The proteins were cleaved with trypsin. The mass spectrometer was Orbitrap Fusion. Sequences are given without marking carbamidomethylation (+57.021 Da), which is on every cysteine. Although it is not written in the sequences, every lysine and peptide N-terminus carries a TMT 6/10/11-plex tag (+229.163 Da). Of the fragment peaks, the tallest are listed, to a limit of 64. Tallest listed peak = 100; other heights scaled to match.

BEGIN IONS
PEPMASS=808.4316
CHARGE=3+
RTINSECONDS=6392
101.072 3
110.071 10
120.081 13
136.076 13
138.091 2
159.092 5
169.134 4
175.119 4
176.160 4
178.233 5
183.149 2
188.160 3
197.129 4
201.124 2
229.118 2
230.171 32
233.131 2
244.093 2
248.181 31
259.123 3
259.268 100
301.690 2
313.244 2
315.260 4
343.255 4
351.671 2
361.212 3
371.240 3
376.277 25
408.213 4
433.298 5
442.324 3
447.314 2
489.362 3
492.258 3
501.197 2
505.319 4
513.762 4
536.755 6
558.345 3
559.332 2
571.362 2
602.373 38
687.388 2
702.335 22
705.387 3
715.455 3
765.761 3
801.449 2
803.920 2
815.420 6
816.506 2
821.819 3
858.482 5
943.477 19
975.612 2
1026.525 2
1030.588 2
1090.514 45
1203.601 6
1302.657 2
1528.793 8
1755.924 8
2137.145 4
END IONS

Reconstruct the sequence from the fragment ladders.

In neutral form, the 3+ precursor at m/z 808.4316 has a mass of 2422.273 Da.

The y ions, taken from the C-terminus, build up from water plus a proton (19.018):
y1 376.277: +357.259 = K(+229.16)
y2 505.319: +129.042 = E
y3 602.373: +97.054 = P
y4 715.455: +113.082 = L/I
y5 816.506: +101.051 = T
Difference between MH+ and the last y ion: 1606.77 = an open gap

b series, reading in from the N-terminus, initial value a proton (1.007):
b1 361.212: +360.205 = M with the terminal +229.16
b ion 702.335: +341.123 = an open gap
b ion 815.420: +113.085 = L/I
b ion 943.477: +128.057 = Q
b ion 1090.514: +147.037 = M(+15.99)
b ion 1203.601: +113.087 = L/I
b ion 1302.657: +99.056 = V

Given the precursor mass, the b ion at 1302.657 and the y ion at 816.506 break bonds that are 305.12 apart: an open gap

That gives M[gap 341.123]LQM[+15.9949]LV[gap 305.12]TLPEK; these steps do not settle the rest. L = Leu or Ile.

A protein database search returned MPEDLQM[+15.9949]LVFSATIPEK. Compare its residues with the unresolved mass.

341.123 = PED (calculated 341.122)
305.12 = FSA (calculated 305.138)
The peptide's calculated mass is 2422.289 Da.

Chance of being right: 90%
Ions assigned: 101.072 -> imm Q; 120.081 -> imm F; 230.171 -> intact tag; 301.690 -> y3^2+; 361.212 -> b1; 376.277 -> y1; 505.319 -> y2; 602.373 -> y3; 702.335 -> b4; 715.455 -> y4; 815.420 -> b5; 816.506 -> y5; 943.477 -> b6; 1090.514 -> b7; 1203.601 -> b8; 1302.657 -> b9